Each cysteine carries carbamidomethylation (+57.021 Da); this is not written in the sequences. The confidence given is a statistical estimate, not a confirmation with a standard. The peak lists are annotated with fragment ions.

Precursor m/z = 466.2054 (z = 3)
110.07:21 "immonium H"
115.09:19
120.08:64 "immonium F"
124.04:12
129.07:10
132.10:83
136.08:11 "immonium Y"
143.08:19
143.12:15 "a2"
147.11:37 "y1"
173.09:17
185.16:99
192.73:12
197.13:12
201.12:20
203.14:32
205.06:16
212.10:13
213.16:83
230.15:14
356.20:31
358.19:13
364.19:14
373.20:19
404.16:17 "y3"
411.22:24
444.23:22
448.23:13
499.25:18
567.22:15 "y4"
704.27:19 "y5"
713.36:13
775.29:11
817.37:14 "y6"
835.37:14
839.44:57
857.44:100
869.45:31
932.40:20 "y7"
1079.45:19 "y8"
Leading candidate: LGM[+15.9949]FDLHYCD[-18.0106]K (prob. 90%)
PTMs: oxidation on M3 and dehydration on D10
Molecular formula: C62H89N15O18S2
Precursor error: -0.6 ppm
Source protein: Alpha-1-antiproteinase (SERPINA1, P34955)
Protein positions: 246-256
Observed mass: 1395.594 Da

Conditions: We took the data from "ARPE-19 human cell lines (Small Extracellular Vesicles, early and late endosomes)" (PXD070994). Material from Homo sapiens was analysed. Conditions of this sample: strain: ARPE-19; material: small extracellular vesicles. The peptides come from proteins digested with trypsin. The mass spectrometer used for acquisition was Q Exactive HF.